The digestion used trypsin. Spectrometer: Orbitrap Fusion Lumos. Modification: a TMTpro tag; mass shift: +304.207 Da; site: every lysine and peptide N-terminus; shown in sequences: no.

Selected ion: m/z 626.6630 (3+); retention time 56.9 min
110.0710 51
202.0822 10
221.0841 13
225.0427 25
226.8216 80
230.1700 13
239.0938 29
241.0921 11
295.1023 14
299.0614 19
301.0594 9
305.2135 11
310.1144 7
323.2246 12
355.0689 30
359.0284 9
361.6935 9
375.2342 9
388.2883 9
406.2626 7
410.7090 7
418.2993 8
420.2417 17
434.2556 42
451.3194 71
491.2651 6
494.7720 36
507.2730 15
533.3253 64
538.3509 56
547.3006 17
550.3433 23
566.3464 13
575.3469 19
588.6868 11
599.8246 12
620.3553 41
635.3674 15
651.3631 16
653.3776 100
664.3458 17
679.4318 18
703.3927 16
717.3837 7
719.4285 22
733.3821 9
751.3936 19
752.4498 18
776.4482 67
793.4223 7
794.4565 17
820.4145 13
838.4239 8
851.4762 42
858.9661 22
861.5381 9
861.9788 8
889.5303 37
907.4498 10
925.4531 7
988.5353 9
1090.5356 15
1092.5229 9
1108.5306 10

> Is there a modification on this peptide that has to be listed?
Yes, it is modified: dioxidation on W3.

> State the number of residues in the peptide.
Residues: 11.

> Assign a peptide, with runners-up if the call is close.
EVW(+31.99)SSNSVDSK
Conf.: 90%
Runners-up: -

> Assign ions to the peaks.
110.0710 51 unassigned
202.0822 10 unassigned
221.0841 13 unassigned
225.0427 25 unassigned
226.8216 80 unassigned
230.1700 13 unassigned
239.0938 29 unassigned
241.0921 11 unassigned
295.1023 14 unassigned
299.0614 19 unassigned
301.0594 9 unassigned
305.2135 11 whole tag
310.1144 7 unassigned
323.2246 12 unassigned
355.0689 30 unassigned
359.0284 9 unassigned
361.6935 9 unassigned
375.2342 9 unassigned
388.2883 9 unassigned
406.2626 7 a1
410.7090 7 unassigned
418.2993 8 unassigned
420.2417 17 y5^2
434.2556 42 b1
451.3194 71 y1
491.2651 6 unassigned
494.7720 36 unassigned
507.2730 15 unassigned
533.3253 64 b2
538.3509 56 y2
547.3006 17 unassigned
550.3433 23 unassigned
566.3464 13 unassigned
575.3469 19 unassigned
588.6868 11 unassigned
599.8246 12 unassigned
620.3553 41 unassigned
635.3674 15 y3-H2O
651.3631 16 unassigned
653.3776 100 y3
664.3458 17 unassigned
679.4318 18 unassigned
703.3927 16 unassigned
717.3837 7 unassigned
719.4285 22 unassigned
733.3821 9 b3-H2O
751.3936 19 b3
752.4498 18 y4
776.4482 67 unassigned
793.4223 7 unassigned
794.4565 17 unassigned
820.4145 13 b4-H2O
838.4239 8 b4
851.4762 42 unassigned
858.9661 22 unassigned
861.5381 9 unassigned
861.9788 8 unassigned
889.5303 37 unassigned
907.4498 10 b5-H2O
925.4531 7 b5
988.5353 9 unassigned
1090.5356 15 unassigned
1092.5229 9 unassigned
1108.5306 10 b7-H2O

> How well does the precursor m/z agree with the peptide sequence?
Calculated m/z 626.6627 implies an error of +0.4 ppm.

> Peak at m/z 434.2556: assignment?
m/z 434.2556 is identified as b1, representing the first residue (E), charge 1+.